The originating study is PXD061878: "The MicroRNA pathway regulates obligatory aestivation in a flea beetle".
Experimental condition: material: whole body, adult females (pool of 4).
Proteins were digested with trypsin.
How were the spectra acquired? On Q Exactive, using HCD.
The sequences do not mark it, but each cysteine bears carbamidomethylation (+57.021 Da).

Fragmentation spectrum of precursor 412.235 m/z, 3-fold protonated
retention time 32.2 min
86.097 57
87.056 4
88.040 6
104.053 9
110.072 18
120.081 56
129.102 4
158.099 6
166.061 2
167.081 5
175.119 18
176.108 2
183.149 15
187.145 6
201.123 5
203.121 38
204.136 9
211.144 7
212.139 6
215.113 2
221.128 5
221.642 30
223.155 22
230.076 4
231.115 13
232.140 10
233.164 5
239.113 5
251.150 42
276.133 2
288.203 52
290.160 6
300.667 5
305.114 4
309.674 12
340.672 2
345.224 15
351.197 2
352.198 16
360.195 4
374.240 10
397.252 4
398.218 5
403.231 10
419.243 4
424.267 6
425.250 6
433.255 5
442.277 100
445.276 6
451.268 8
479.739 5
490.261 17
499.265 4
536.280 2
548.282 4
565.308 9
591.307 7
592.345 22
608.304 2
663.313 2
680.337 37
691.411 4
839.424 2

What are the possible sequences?
HITVNDLPIGR
Certainty: very high

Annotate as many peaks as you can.
immonium L/I 86.097; immonium N 87.056; immonium D 88.040; immonium H 110.072; y1 175.119; internal LP-CO 183.149; internal TV 201.123; internal LP 211.144; y2-NH3 215.113; y4++ 221.642; a2 223.155; internal ND 230.076; y2 232.140; b2 251.150; b6++ 340.672; y3 345.224; b3 352.198; y4-H2O 424.267; y4-NH3 425.250; b4-H2O 433.255; y4 442.277; b4 451.268; b5-NH3 548.282; b5 565.308; b6-NH3 663.313; b6 680.337
Another precursor seems to contribute: FLHTFTSDLR, charge 3, m/z 412.88; its peaks: y2 288.203; b3 398.218; y3 403.231; y4 490.261; b4 499.265; y5 591.307; y7 839.424